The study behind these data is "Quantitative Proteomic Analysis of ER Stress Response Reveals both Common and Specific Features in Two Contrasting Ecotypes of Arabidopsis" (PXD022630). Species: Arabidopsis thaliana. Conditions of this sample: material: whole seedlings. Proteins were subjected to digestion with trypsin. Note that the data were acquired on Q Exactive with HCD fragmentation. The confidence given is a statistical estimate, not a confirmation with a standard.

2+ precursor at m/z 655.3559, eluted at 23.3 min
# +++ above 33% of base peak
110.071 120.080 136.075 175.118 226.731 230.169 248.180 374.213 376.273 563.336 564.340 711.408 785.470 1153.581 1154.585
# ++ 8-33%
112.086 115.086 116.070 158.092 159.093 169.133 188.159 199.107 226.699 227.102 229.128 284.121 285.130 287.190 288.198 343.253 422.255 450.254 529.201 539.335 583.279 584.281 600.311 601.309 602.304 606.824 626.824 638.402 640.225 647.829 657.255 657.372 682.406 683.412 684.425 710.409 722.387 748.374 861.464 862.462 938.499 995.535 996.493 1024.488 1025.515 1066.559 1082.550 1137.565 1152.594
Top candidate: [+229.1629]-GYLFPEGAAR (high, 99%)
PTMs: a TMT 6/10/11-plex tag on the N-terminus
Elemental formula: C58[13C]4H93N14[15N]O16
Share of listed intensity explained: 34%
Bond coverage: 6 of 9
Observed mass: 1308.697 Da
Peak identities: 230.17 [cleaved tag]; 175.12 [y1]; 136.08 [imm Y]; 120.08 [imm F]; 374.21 [y4]; 563.34 [b3]; 710.41 [b4]; 450.25 [b2]; 158.09 [y1-NH3]; 287.19 [b1]; 422.26 [a2]; 284.12 [internal PEG]; 112.09 [imm R-NH3]; 583.28 [y6-NH3]; 600.31 [y6]; 682.41 [a4]; 229.13 [y2-NH3]